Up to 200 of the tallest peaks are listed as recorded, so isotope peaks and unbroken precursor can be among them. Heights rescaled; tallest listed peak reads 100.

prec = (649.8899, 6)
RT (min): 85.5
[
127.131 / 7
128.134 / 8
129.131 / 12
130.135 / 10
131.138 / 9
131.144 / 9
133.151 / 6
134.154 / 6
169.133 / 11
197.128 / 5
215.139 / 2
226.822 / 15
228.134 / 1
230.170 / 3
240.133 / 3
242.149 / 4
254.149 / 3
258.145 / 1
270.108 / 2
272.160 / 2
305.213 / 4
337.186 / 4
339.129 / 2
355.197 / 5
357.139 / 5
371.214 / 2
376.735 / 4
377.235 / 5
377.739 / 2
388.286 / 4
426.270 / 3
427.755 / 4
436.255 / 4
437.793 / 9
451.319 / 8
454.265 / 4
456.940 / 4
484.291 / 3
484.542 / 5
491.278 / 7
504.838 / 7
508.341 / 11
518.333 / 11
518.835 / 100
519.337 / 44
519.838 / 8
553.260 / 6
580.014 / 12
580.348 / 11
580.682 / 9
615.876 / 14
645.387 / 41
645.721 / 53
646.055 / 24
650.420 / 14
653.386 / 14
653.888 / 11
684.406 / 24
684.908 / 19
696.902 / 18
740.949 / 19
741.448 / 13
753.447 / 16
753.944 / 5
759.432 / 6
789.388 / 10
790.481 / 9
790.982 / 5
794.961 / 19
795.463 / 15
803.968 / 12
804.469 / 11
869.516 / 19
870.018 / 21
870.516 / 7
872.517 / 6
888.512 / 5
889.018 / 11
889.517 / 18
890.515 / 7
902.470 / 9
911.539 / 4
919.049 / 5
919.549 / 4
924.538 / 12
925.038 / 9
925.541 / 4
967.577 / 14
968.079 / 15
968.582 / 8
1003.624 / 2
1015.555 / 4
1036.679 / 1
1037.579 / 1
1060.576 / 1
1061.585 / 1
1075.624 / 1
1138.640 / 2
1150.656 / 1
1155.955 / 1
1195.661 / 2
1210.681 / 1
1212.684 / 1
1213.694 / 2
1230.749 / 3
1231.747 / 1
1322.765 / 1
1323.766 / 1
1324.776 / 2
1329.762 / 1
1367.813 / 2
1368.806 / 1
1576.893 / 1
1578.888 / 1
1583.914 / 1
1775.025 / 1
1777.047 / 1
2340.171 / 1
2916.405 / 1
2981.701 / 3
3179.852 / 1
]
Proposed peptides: {"[TMTpro]-ADIK[TMTpro]PGN[Deamidated]SLTLGAIPVGTVIHNIELRPGK[TMTpro]": 0.95}
Modifications: a TMTpro tag on the N-terminus, a TMTpro tag on K4, deamidation on N7 and a TMTpro tag on K29; Theoretical neutral mass: 3893.2924 Da; Intensity explained: 82%; Bond coverage: 19 of 28; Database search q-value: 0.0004; Protein: Large ribosomal subunit protein uL2 (rplB, Q6MJ17); Position in protein: 122-150; Protein's organism: Bdellovibrio bacteriovorus; Observed mass: 3893.296 Da; Order not fixed by the main ion series: A1-D2, I3-K4, P5-N7, L11-G12, G17-T18, N22-I23, L25-P27
Marked peaks: 127.131 reporter ion | 128.134 reporter ion | 129.131 reporter ion | 130.135 reporter ion | 131.138 reporter ion | 131.144 reporter ion | 133.151 reporter ion | 134.154 reporter ion | 169.133 PV-CO internal | 197.128 PV internal | 215.139 LT internal | 228.134 NI internal | 240.133 VGT-H2O internal | 242.149 LGA internal | 254.149 PVG internal | 258.145 VGT internal | 270.108 PGN[Deamidated] internal | 272.160 TLG internal | 305.213 tag ion | 355.197 PVGT internal | 357.139 PGN[Deamidated]S internal | 437.793 y5^2+ | 451.319 y1 | 454.265 PVGTV internal | 491.278 b2 | 508.341 y2 | 518.835 b4^2+ | 519.337 b4^2+ M+1 | 519.838 b4^2+ M+2 | 580.014 y13^3+ | 580.348 y13^3+ M+1 | 580.682 y13^3+ M+2 | 615.876 y8^2+ | 645.387 y15^3+ | 645.721 y15^3+ M+1 | 646.055 y15^3+ M+2 | 653.386 b7^2+ | 653.888 b7^2+ M+1 | 684.406 y9^2+ | 684.908 y9^2+ M+1 | 696.902 b8^2+ | 740.949 y10^2+ | 741.448 y10^2+ M+1 | 753.447 b9^2+ | 753.944 b9^2+ M+1 | 790.481 y11^2+ | 790.982 y11^2+ M+1 | 794.961 b10-H2O^2+ | 795.463 b10-H2O^2+ M+1 | 803.968 b10^2+ | 804.469 b10^2+ M+1 | 869.516 y13^2+ | 870.018 y13^2+ M+1 | 870.516 y13^2+ M+2 | 889.018 b12^2+ | 889.517 b12^2+ M+1 | 919.049 y14^2+ | 919.549 y14^2+ M+1 | 924.538 b13^2+ | 925.038 b13^2+ M+1 | 925.541 b13^2+ M+2 | 967.577 y15^2+ | 968.079 y15^2+ M+1 | 968.582 y15^2+ M+2 | 1003.624 y6 | 1230.749 y8 | 1231.747 y8 M+1 | 1323.766 b21-H2O^2+ | 1367.813 y9 | 1368.806 y9 M+1 | 1777.047 b12

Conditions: Digestion: trypsin. MS/MS acquired on Orbitrap Fusion Lumos.